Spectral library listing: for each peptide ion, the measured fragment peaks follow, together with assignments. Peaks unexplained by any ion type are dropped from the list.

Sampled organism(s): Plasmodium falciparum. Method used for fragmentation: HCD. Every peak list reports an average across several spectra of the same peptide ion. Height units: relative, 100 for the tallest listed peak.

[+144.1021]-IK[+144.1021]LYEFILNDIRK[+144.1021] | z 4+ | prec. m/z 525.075
[
136.076 <7%> <imm Y>
145.108 <7%> <whole tag>
224.162 <5%> <y_2++>
265.699 <7%> <b_2++>
280.704 <100%> <y_3++>
291.216 <34%> <y_1>
322.241 <8%> <b_3++>
403.774 <8%> <b_4++>
451.782 <8%> <y_6++>
468.295 <19%> <b_5++>
508.324 <7%> <y_7++>
541.830 <22%> <b_6++>
560.401 <5%> <y_3>
581.858 <9%> <y_8++>
646.380 <9%> <y_9++>
935.584 <5%> <b_5>
1082.651 <5%> <b_6>
]
Confidence in the match: 0.99